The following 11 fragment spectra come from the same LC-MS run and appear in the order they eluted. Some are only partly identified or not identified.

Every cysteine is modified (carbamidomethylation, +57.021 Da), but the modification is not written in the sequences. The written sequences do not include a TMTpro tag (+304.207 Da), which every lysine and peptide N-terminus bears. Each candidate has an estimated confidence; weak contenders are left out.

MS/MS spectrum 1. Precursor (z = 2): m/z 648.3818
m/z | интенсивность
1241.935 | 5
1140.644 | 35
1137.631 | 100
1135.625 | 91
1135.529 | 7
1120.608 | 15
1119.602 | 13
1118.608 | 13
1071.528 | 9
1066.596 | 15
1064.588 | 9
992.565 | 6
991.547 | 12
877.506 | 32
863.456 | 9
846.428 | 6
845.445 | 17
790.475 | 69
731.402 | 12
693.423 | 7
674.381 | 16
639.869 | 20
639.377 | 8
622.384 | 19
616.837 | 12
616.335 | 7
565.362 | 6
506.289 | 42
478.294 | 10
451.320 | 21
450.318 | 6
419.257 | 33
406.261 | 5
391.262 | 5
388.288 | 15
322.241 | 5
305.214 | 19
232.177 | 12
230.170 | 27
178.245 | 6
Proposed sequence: NSPAGNK
Match confidence: 99%
Competing matches: none
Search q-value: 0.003
Labelled peaks:
cleaved tag: 305.214
a1+: 391.262
b1+: 419.257
y1+: 451.320
a2+: 478.294
b2+: 506.289
y2+: 565.362
y3+: 622.384
precursor-H2O++: 639.377
precursor-NH3++: 639.869
b4+: 674.381
y4+: 693.423
b5+: 731.402
y5+: 790.475
b6+: 845.445
y6+: 877.506

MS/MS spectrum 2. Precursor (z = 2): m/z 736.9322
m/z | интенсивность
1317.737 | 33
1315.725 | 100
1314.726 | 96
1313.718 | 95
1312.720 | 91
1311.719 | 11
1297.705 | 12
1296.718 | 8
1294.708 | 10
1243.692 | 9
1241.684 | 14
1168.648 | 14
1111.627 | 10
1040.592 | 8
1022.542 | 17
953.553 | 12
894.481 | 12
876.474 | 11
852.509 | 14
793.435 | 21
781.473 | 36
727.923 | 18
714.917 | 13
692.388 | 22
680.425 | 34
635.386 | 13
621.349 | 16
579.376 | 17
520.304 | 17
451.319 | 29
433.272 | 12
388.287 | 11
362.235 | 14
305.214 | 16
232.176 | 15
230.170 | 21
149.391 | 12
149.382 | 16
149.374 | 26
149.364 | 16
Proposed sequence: GASTATTQK
Match confidence: 99%
Competing matches: none
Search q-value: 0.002
Labelled peaks:
cleaved tag: 305.214
b1+: 362.235
b2+: 433.272
y1+: 451.319
b3+: 520.304
y2+: 579.376
b4+: 621.349
y3+: 680.425
b5+: 692.388
precursor-H2O++: 727.923
y4+: 781.473
b6+: 793.435
y5+: 852.509
b7-H2O+: 876.474
b7+: 894.481
y6+: 953.553
b8+: 1022.542
y7+: 1040.592
y8+: 1111.627

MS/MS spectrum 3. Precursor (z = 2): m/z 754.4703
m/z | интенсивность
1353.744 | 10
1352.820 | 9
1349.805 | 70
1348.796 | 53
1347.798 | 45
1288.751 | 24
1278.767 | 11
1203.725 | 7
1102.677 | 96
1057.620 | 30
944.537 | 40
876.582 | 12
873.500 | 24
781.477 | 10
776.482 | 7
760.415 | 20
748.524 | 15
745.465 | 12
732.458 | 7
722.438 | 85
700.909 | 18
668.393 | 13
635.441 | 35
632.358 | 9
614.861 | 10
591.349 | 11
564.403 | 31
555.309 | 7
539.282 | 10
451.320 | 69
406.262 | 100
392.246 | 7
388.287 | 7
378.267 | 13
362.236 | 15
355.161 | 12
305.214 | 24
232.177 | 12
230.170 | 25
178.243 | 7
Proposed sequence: TPEQLAIK
Match confidence: 99%
Competing matches: none
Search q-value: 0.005
Labelled peaks:
cleaved tag: 305.214
PEQ internal: 355.161
a1+: 378.267
b1+: 406.262
y1+: 451.320
PEQLA internal: 539.282
y2+: 564.403
b3+: 632.358
y3+: 635.441
precursor-H2O++: 745.465
y4+: 748.524
b4+: 760.415
b5+: 873.500
y5+: 876.582
b6+: 944.537
b7+: 1057.620
y7+: 1102.677

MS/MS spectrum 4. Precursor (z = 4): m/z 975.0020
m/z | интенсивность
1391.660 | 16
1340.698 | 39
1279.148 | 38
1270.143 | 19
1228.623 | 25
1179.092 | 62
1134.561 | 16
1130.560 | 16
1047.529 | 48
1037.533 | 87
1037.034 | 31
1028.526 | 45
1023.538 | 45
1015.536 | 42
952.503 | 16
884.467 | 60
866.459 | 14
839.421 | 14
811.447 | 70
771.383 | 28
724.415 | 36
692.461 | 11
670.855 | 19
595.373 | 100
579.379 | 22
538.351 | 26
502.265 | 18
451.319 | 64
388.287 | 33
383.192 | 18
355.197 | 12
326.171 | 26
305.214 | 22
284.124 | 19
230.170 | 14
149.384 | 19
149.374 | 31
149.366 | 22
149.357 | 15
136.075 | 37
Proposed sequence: YESSLYSQEYSKPADVTPLN(deam)GFSEGSK
Match confidence: 90%
Competing matches: none
Labelled peaks:
imm Y: 136.075
PAD internal: 284.124
cleaved tag: 305.214
PLN(deam) internal: 326.171
PADV internal: 383.192
y1+: 451.319
y2+: 538.351
y3+: 595.373
y10++: 670.855
y4+: 724.415
b4+: 771.383
y5+: 811.447
b5-H2O+: 866.459
b5+: 884.467
y7+: 1015.536
b12-H2O++: 1028.526
b12++: 1037.533
b6+: 1047.529
y8+: 1130.560
b7+: 1134.561
b15++: 1179.092
b16++: 1228.623
b17-H2O++: 1270.143
b17++: 1279.148
y10+: 1340.698
b9+: 1391.660

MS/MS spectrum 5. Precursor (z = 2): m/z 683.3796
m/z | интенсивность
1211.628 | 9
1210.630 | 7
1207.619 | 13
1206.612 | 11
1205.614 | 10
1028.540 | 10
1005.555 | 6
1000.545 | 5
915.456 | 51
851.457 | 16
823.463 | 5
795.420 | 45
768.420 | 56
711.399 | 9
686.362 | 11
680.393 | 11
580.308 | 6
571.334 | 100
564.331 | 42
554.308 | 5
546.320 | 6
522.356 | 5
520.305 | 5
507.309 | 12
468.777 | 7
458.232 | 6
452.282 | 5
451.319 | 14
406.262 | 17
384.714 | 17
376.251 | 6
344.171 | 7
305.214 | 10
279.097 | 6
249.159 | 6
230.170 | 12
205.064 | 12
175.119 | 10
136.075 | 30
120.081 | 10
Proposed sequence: FLDDPIWR
Match confidence: 99%
Competing matches: none
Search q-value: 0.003
Labelled peaks:
imm F: 120.081
y1+: 175.119
cleaved tag: 305.214
y2-NH3+: 344.171
b1+: 452.282
y4-NH3+: 554.308
y4+: 571.334
b3+: 680.393
y5+: 686.362
b4+: 795.420
b6+: 1005.555

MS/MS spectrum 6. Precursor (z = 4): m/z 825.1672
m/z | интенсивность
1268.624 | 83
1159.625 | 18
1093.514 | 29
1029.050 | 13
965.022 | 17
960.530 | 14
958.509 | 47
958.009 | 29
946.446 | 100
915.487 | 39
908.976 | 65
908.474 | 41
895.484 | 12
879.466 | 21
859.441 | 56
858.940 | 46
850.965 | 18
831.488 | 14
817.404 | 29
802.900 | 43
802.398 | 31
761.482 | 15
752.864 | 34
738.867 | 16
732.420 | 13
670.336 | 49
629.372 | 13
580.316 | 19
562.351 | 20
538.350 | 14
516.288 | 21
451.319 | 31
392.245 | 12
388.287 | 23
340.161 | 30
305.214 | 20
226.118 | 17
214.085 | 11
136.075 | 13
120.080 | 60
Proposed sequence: SYDFEFM(ox)QVEKPYESYIGANVR via the M+1 peak
Match confidence: 99%
Competing matches: none
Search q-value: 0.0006
Labelled peaks:
imm F: 120.080
imm Y: 136.075
cleaved tag: 305.214
b1+: 392.245
y5+: 516.288
EK internal: 562.351
y6+: 629.372
b3+: 670.336
b4+: 817.404
y12++: 850.965
y8+: 879.466
y13++: 915.487
b5+: 946.446
y14++: 965.022
y15++: 1029.050
b6+: 1093.514
y11+: 1268.624

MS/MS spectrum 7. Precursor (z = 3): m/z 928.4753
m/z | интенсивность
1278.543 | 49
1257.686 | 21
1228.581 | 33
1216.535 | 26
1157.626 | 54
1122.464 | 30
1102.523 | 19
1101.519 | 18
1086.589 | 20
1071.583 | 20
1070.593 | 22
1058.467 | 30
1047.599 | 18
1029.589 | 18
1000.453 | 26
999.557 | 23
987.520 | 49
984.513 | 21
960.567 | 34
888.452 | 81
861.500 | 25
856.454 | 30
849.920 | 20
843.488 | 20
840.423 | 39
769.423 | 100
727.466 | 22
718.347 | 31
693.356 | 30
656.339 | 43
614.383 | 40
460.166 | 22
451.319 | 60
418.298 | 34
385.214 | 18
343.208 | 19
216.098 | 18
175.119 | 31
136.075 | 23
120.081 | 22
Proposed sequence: GM(ox)FLSQEDVEAVSANATAAT(-h2o)TVLR
Match confidence: 10%
Competing matches: GM(ox)FLSQEDVEAVSANAT(-h2o)AATTVLR (confidence 10%); GM(ox)FLSQEDVEAVSANATAATT(-h2o)VLR (confidence 10%)
The peaks do not settle the modification site.
Labelled peaks, taking the likeliest candidate:
imm F: 120.081
y1+: 175.119
SQED internal: 460.166
b3+: 656.339
b4+: 769.423
b5+: 856.454
b6+: 984.513
y10+: 999.557
y11+: 1070.593
y12+: 1157.626
b8+: 1228.581

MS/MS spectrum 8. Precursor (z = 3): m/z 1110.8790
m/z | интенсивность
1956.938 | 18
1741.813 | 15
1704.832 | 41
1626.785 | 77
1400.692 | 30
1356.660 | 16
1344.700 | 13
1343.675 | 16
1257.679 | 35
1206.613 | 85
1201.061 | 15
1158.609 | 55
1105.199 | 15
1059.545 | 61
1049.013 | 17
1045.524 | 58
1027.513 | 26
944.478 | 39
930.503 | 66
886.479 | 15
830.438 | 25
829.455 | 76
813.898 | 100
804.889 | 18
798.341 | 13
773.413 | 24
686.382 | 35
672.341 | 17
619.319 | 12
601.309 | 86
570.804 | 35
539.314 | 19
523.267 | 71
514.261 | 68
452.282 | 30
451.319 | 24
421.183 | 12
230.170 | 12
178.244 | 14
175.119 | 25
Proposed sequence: FSFSGNTLVSSSADPEGHFETPIW(ox)IER
Match confidence: 70%
Competing matches: none
Labelled peaks:
y1+: 175.119
PEGH internal: 421.183
b1+: 452.282
TPIW(ox) internal: 514.261
b2+: 539.314
y4-H2O+: 601.309
y4+: 619.319
y10++: 672.341
b3+: 686.382
b4+: 773.413
y13-H2O++: 804.889
y13++: 813.898
y6+: 829.455
b5+: 830.438
y7+: 930.503
b6+: 944.478
b7-H2O+: 1027.513
b7+: 1045.524
y8+: 1059.545
precursor-NH3+++: 1105.199
b8+: 1158.609
b20++: 1201.061
y9+: 1206.613
b9+: 1257.679
y10+: 1343.675
b10+: 1344.700
b23++: 1356.660
y11+: 1400.692
y13+: 1626.785
b14+: 1704.832
y14+: 1741.813

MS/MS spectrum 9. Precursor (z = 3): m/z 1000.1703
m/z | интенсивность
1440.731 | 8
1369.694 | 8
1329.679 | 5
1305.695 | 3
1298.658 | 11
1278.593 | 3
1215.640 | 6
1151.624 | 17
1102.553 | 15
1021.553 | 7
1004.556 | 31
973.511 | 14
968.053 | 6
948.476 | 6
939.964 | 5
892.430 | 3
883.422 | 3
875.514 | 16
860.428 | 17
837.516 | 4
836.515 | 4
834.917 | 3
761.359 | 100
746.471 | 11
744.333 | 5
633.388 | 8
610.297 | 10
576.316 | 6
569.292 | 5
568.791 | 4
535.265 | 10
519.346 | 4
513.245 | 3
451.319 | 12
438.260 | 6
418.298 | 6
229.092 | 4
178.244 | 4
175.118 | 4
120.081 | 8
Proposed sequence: LTNLEEFM(ox)AANNNLELVPESLCR via the M+1 peak
Match confidence: 99%
Competing matches: none
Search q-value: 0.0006
Labelled peaks:
imm F: 120.081
y1+: 175.118
NN internal: 229.092
b1+: 418.298
b2+: 519.346
y4+: 535.265
b3+: 633.388
y6-NH3+: 744.333
b4+: 746.471
y6+: 761.359
y7+: 860.428
b5+: 875.514
y8+: 973.511
b6+: 1004.556
y9+: 1102.553
b7+: 1151.624
y10+: 1215.640
b8+: 1298.658
b9-CH4SO+: 1305.695
y11+: 1329.679
b9+: 1369.694
b10+: 1440.731

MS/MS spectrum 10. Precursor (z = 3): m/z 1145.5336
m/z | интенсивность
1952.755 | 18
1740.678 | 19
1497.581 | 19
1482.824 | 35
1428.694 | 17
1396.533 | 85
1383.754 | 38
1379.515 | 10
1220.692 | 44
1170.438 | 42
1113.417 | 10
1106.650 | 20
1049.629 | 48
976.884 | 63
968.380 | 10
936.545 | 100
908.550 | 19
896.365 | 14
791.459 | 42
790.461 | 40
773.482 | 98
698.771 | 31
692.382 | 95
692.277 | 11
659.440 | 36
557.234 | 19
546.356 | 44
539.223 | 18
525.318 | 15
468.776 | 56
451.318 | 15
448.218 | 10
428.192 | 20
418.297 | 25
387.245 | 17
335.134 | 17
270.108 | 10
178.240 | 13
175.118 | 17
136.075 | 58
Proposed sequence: LQLNYLGNYVPN(deam)GWTPEGGCGFCNQDR
Match confidence: 90%
Competing matches: none
Labelled peaks:
imm Y: 136.075
y1+: 175.118
PN(deam)G internal: 270.108
GNY internal: 335.134
b1+: 418.297
NYLG internal: 448.218
b2+: 546.356
PN(deam)GWT internal: 557.234
b3+: 659.440
y5+: 692.277
y12++: 698.771
b4+: 773.482
y7+: 896.365
a5+: 908.550
b5+: 936.545
y17-NH3++: 968.380
y17++: 976.884
b6+: 1049.629
b7+: 1106.650
y9+: 1113.417
y10+: 1170.438
b8+: 1220.692
y12-NH3+: 1379.515
b9+: 1383.754
y12+: 1396.533
b10+: 1482.824
y13+: 1497.581
y15+: 1740.678
y17+: 1952.755

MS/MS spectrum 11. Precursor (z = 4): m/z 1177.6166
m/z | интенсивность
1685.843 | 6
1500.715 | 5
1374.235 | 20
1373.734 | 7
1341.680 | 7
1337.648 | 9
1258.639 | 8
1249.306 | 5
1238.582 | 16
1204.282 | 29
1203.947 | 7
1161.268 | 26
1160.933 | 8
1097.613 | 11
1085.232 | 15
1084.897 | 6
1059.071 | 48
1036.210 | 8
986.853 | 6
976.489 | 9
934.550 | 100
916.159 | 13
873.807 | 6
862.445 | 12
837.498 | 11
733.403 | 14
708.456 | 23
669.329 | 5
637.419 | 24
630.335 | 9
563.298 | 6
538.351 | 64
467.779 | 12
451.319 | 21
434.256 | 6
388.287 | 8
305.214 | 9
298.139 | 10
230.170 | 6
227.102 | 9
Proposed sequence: EEGIENFDVYAIKPGHPLQPDFFLDEYPEAVSK via the M+1 peak
Match confidence: 85%
Competing matches: none
Labelled peaks:
PE internal: 227.102
PEA internal: 298.139
cleaved tag: 305.214
b1+: 434.256
y1+: 451.319
y6++: 467.779
y2+: 538.351
b2+: 563.298
PGHPLQ internal: 630.335
y3+: 637.419
y4+: 708.456
b4+: 733.403
y5+: 837.498
b5+: 862.445
b19+++: 916.159
y6+: 934.550
b6+: 976.489
b21+++: 986.853
b13++: 1059.071
b23+++: 1084.897
b23+++ isotope: 1085.232
y7+: 1097.613
b25+++: 1160.933
b25+++ isotope: 1161.268
b26+++: 1203.947
b26+++ isotope: 1204.282
b8+: 1238.582
b9+: 1337.648
y9+: 1341.680
b19++: 1373.734
b19++ isotope: 1374.235
b10+: 1500.715

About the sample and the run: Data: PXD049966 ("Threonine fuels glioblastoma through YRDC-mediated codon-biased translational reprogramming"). Source organism: Homo sapiens. The study asks how threonine and the tRNA t6A-modifying enzyme YRDC support elevated translation in glioblastoma stem cells. Proteomes of patient-derived glioblastoma stem cells grown in control or threonine-altered medium were compared using multiplexed TMTpro labelling. Experimental condition: strain: GSC456; material: glioblastoma stem cells; health: glioblastoma; fraction: 04. enzyme=trypsin. MS2 spectra: HCD, acquired on Orbitrap Fusion Lumos.